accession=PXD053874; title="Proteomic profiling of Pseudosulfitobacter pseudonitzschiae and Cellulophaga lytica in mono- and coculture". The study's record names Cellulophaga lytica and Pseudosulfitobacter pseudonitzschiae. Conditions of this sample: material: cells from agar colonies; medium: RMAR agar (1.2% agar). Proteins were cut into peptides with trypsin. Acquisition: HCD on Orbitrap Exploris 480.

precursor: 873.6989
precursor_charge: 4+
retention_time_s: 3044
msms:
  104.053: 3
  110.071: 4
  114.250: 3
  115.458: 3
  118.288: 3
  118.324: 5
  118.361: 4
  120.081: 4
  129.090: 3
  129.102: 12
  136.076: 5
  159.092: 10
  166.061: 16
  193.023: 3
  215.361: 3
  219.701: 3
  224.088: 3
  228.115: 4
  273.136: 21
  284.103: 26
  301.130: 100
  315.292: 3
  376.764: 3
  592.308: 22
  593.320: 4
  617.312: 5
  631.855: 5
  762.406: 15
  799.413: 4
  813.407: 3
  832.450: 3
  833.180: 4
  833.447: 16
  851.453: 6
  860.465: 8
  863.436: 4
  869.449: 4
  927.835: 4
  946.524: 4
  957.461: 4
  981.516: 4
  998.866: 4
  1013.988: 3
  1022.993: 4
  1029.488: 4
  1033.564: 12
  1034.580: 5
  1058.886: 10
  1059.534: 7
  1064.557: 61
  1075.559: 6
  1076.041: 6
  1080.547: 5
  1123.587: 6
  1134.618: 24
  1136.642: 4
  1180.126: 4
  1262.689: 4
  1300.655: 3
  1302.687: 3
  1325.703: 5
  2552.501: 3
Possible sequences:
- YHPTVDIDAARALAMWMTWKTSLAGLPYGGAK, probability 0.90
PTMs: none
Error: +3.9 ppm
Share of listed intensity explained: 60%
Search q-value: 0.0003
Observed mass: 3490.766 Da
Order not shown by the fragments: Y1-H2, P3-M15, W16-W19, G25-L26, P27-K32
Peak identities:
301.130	b2+
1064.557	y30+++
1134.618	y12+
592.308	y6+
273.136	a2+
833.447	y9+
762.406	y8+
129.102	y1-H2O+
1033.564	y11+
159.092	immonium W
631.855	y13++
136.076	immonium Y
946.524	y10+
1262.689	y13+
110.071	immonium H
869.449	parent-NH3++++
1013.988	b18-NH3++
104.053	immonium M
813.407	b15++